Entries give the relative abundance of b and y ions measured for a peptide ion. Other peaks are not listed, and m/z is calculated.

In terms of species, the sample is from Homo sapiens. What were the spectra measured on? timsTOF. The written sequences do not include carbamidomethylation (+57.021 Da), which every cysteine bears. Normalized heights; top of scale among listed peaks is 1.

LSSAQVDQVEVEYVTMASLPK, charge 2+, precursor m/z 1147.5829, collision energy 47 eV
[357.250]=1.00 y3
[359.193]=0.69 b4
[444.282]=0.68 y4
[586.320]=0.57 b6
[646.359]=0.23 y6
[701.346]=0.38 b7
[747.407]=0.35 y7
[829.405]=0.46 b8
[846.475]=0.68 y8
[928.473]=0.27 b9
[1009.539]=0.26 y9
[1138.581]=0.74 y10
[1237.650]=0.37 y11
[1366.692]=0.68 y12
[1547.759]=0.22 b14

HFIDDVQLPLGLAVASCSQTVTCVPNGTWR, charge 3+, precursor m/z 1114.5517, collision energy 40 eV
[462.246]=0.44 y3
[519.267]=0.26 y4
[618.325]=0.49 b11²⁺
[674.867]=0.63 b12²⁺
[727.341]=0.44 b6
[730.363]=0.69 y6
[759.919]=0.68 b14²⁺
[795.438]=0.91 b15²⁺
[829.432]=1.00 y7
[855.400]=0.62 b7
[876.893]=0.26 y15²⁺
[968.484]=0.48 b8
[989.462]=0.45 y8
[1026.515]=0.75 b19²⁺
[1065.536]=0.23 b9
[1082.517]=0.24 y20²⁺
[1090.510]=0.61 y9
[1126.573]=0.30 b21²⁺
[1187.586]=0.70 y22²⁺
[1189.578]=0.40 y10
[1235.642]=0.29 b11
[1257.112]=0.34 b23²⁺
[1306.646]=0.28 b24²⁺
[1308.157]=0.81 y24²⁺
[1348.726]=0.23 b12
[1418.685]=0.36 y12
[1491.228]=0.38 b28²⁺
[1505.717]=0.27 y13
[1518.832]=0.22 b14

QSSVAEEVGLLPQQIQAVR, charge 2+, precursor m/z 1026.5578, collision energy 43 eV
[274.187]=0.20 y2
[345.224]=0.22 y3
[402.198]=0.19 b4
[473.235]=0.27 b5
[473.283]=0.28 y4
[586.367]=0.42 y5
[602.278]=0.18 b6
[714.426]=0.23 y6
[731.321]=0.17 b7
[830.389]=0.41 b8
[887.411]=0.09 b9
[939.537]=1.00 y8
[1000.495]=0.58 b10
[1052.621]=0.41 y9
[1113.579]=0.12 b11
[1165.705]=0.20 y10
[1222.727]=0.27 y11
[1321.795]=0.23 y12
[1338.690]=0.21 b13
[1450.838]=0.20 y13
[1650.917]=0.11 y15

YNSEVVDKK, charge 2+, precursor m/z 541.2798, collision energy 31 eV
[275.208]=0.41 y2
[278.114]=0.19 b2
[365.146]=0.15 b3
[390.235]=0.40 y3
[489.303]=0.34 y4
[588.372]=0.50 y5
[593.257]=0.28 b5
[717.414]=0.24 y6
[804.446]=1.00 y7
[807.352]=0.19 b7
[918.489]=0.19 y8

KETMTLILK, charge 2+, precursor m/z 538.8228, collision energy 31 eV
[260.197]=0.57 y2
[359.193]=0.50 b3
[373.281]=1.00 y3
[486.365]=0.84 y4
[490.233]=0.48 b4
[591.281]=0.48 b5
[704.365]=0.86 b6
[718.453]=0.46 y6
[817.449]=0.50 b7
[819.501]=0.42 y7
[930.533]=0.39 b8
[948.543]=0.57 y8

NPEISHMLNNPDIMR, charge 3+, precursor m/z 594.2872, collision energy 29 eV
[306.159]=0.38 y2
[316.165]=0.63 y5²⁺
[341.146]=0.24 b3
[373.187]=0.47 y6²⁺
[419.243]=0.16 y3
[461.726]=0.38 b8²⁺
[518.748]=0.27 b9²⁺
[534.270]=0.32 y4
[541.262]=0.27 b5
[552.270]=0.37 y9²⁺
[575.769]=0.23 b10²⁺
[620.800]=0.48 y10²⁺
[624.296]=0.50 b11²⁺
[631.323]=1.00 y5
[664.316]=0.35 y11²⁺
[678.321]=0.26 b6
[681.809]=0.21 b12²⁺
[720.858]=0.29 y12²⁺
[745.366]=0.13 y6
[785.379]=0.44 y13²⁺
[809.361]=0.13 b7
[833.906]=0.28 y14²⁺
[859.409]=0.51 y7
[922.445]=0.40 b8
[972.493]=0.49 y8
[1036.488]=0.24 b9
[1103.534]=0.17 y9
[1150.531]=0.13 b10

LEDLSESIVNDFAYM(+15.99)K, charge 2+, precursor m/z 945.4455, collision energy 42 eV
[358.161]=1.00 b3
[457.212]=0.48 y3
[471.245]=0.39 b4
[528.249]=0.23 y4
[558.277]=0.17 b5
[675.317]=0.21 y5
[687.320]=0.36 b6
[774.352]=0.20 b7
[887.436]=0.32 b8
[904.387]=0.59 y7
[986.504]=0.15 b9
[1003.455]=0.27 y8
[1100.547]=0.26 b10
[1116.539]=0.23 y9
[1203.571]=0.29 y10
[1215.574]=0.22 b11
[1332.614]=0.25 y11
[1419.646]=0.18 y12
[1433.679]=0.24 b13
[1532.730]=0.24 y13
[1647.757]=0.25 y14

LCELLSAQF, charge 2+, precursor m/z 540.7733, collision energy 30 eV
[274.122]=0.66 b2
[294.145]=0.49 y2
[403.165]=0.64 b3
[452.214]=0.26 y4
[516.249]=1.00 b4
[565.298]=0.20 y5
[629.333]=0.24 b5
[716.365]=0.52 b6
[787.402]=0.29 b7
[967.455]=0.24 y8

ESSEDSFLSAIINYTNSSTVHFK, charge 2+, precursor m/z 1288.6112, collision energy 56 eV
[431.240]=0.68 y3
[631.356]=0.37 y5
[635.216]=0.53 b6
[782.284]=0.38 b7
[895.368]=0.45 b8
[919.463]=0.31 y8
[982.400]=0.33 b9
[1183.574]=0.40 y10
[1279.605]=1.00 b12
[1297.617]=0.61 y11
[1410.701]=0.37 y12
[1523.785]=0.35 y13

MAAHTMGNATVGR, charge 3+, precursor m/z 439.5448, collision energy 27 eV
[232.140]=0.49 y2
[274.122]=0.74 b3
[322.138]=0.41 b6²⁺
[331.209]=0.83 y3
[403.203]=0.55 y8²⁺
[407.670]=0.56 b8²⁺
[411.181]=0.65 b4
[432.257]=1.00 y4
[443.189]=0.86 b9²⁺
[503.294]=0.71 y5
[512.229]=0.31 b5
[522.256]=0.18 y10²⁺
[557.775]=0.49 y11²⁺
[593.293]=0.73 y12²⁺
[617.337]=0.60 y6
[643.269]=0.34 b6
[674.358]=0.73 y7
[700.291]=0.55 b7
[805.398]=0.35 y8
[814.333]=0.24 b8
[885.371]=0.55 b9
[906.446]=0.15 y9
[1043.505]=0.52 y10

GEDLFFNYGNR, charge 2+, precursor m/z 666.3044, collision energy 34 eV
[289.162]=0.09 y2
[302.098]=0.17 b3
[346.183]=0.14 y3
[415.182]=0.28 b4
[509.247]=0.72 y4
[562.251]=0.21 b5
[623.290]=0.34 y5
[709.319]=0.13 b6
[770.358]=1.00 y6
[823.362]=0.05 b7
[917.426]=0.57 y7
[986.425]=0.11 b8
[1030.510]=0.24 y8
[1043.447]=0.08 b9
[1145.537]=0.14 y9

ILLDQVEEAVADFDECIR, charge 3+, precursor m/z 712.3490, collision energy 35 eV
[340.259]=0.36 b3
[420.189]=0.34 y6²⁺
[448.234]=0.29 y3
[455.286]=0.25 b4
[477.703]=0.40 y7²⁺
[562.756]=0.10 y9²⁺
[577.276]=0.23 y4
[583.345]=0.10 b5
[682.413]=0.20 b6
[692.303]=0.83 y5
[811.456]=0.14 b7
[839.372]=0.30 y6
[940.499]=0.15 b8
[954.399]=1.00 y7
[1011.536]=0.39 b9
[1025.436]=0.62 y8
[1110.604]=0.34 b10
[1124.504]=0.15 y9
[1195.541]=0.18 y10
[1296.668]=0.17 b12
[1324.584]=0.29 y11

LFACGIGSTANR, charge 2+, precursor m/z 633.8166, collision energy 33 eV
[261.160]=0.27 b2
[289.162]=0.26 y2
[332.197]=0.23 b3
[461.247]=0.21 y4
[492.228]=0.17 b4
[548.279]=0.18 y5
[549.249]=0.31 b5
[605.300]=1.00 y6
[662.333]=0.28 b6
[718.384]=0.31 y7
[719.354]=0.12 b7
[775.406]=0.14 y8
[935.436]=0.23 y9
[978.471]=0.25 b10
[1006.473]=0.44 y10
[1153.542]=0.17 y11

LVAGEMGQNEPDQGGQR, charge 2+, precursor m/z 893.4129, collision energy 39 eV
[213.160]=0.07 b2
[284.197]=0.11 b3
[303.178]=0.14 y2
[341.218]=0.06 b4
[360.199]=0.14 y3
[417.220]=0.28 y4
[470.261]=0.25 b5
[545.279]=0.14 y5
[601.301]=0.21 b6
[658.323]=0.13 b7
[660.306]=0.16 y6
[757.359]=1.00 y7
[786.381]=0.23 b8
[886.401]=0.06 y8
[900.424]=0.19 b9
[1000.444]=0.20 y9
[1029.467]=0.32 b10
[1126.520]=0.07 b11
[1128.503]=0.09 y10
[1185.524]=0.31 y11
[1241.547]=0.05 b12
[1316.565]=0.07 y12
[1369.605]=0.17 b13
[1426.627]=0.08 b14
[1445.607]=0.04 y13
[1483.648]=0.08 b15
[1502.629]=0.10 y14
[1573.666]=0.05 y15
[1611.707]=0.04 b16